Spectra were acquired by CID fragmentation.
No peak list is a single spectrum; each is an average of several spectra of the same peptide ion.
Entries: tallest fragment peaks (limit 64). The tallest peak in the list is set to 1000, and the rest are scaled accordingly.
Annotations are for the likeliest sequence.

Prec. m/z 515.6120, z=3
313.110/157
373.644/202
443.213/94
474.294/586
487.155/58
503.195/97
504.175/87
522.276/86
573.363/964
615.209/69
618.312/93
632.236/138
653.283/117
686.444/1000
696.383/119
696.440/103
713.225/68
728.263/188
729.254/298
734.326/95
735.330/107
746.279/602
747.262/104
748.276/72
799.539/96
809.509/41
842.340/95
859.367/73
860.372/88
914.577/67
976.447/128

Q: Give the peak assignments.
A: 474.294 = y(4), 573.363 = y(5), 686.444 = y(6), 799.539 = y(7), 504.175 = b(4), 632.236 = b(5), 746.279 = b(6), 859.367 = b(7), 487.155 = b(4)-17, 615.209 = b(5)-17, 728.263 = b(6)-18, 729.254 = b(6)-17, 842.340 = b(7)-17, 443.213 = int SQNI

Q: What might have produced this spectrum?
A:
* QQC(+57.02)SQNILVSLVR - 0.99